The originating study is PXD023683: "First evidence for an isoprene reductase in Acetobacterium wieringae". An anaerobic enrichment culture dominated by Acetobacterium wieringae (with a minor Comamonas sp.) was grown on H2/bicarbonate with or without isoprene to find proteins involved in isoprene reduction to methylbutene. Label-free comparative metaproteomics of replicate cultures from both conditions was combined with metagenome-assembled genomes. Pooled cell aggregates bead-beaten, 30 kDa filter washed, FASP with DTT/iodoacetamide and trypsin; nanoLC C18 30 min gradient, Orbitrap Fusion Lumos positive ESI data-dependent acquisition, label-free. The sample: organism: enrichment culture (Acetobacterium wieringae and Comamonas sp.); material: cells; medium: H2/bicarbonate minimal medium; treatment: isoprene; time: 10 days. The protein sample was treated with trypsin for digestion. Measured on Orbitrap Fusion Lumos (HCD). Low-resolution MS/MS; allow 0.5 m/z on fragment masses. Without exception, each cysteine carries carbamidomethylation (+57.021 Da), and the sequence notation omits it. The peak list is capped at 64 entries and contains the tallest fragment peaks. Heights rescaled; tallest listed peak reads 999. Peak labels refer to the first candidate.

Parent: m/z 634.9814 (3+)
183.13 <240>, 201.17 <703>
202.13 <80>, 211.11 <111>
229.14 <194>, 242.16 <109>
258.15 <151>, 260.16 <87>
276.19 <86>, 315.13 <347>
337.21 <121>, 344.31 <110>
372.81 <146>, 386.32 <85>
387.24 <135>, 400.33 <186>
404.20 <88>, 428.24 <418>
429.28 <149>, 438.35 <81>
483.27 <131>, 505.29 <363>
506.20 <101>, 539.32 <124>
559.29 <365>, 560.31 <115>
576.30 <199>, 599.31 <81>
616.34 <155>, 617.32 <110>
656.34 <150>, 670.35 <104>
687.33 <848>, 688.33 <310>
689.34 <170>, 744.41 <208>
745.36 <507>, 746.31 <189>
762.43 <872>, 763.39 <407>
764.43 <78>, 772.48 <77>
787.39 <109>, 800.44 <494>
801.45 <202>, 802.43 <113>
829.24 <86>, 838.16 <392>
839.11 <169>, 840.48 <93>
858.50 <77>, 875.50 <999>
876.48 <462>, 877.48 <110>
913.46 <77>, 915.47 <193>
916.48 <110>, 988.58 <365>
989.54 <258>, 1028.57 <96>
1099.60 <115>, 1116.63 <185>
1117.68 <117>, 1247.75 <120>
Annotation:
276.19  y2
404.20  y3
505.29  y4
762.43  y6
875.50  y7
438.35  y7^2
988.58  y8
1116.63  y9
559.29  y9^2
1247.75  y10
838.16  y14^2
229.14  b2
656.34  b6
787.39  b7
915.47  b8
1028.57  b9
258.15  y2-H2O
386.32  y3-H2O
387.24  y3-NH3
616.34  y5-H2O
744.41  y6-H2O
745.36  y6-NH3
858.50  y7-NH3
1099.60  y9-NH3
211.11  b2-H2O
201.17  a2
506.20  y4 iso1
746.31  y6-NH3 iso1
763.39  y6 iso1
876.48  y7 iso1
916.48  b8 iso1
989.54  y8 iso1
1117.68  y9 iso1
Hits: {"EVPGCLMQILQETQEK": "99%"}
Bonds covered: 9 of 15; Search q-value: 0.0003; Measured neutral mass: 1901.922 Da; Residues whose order the peaks leave open: E1-V2, P3-L6, Q11-E12, E15-K16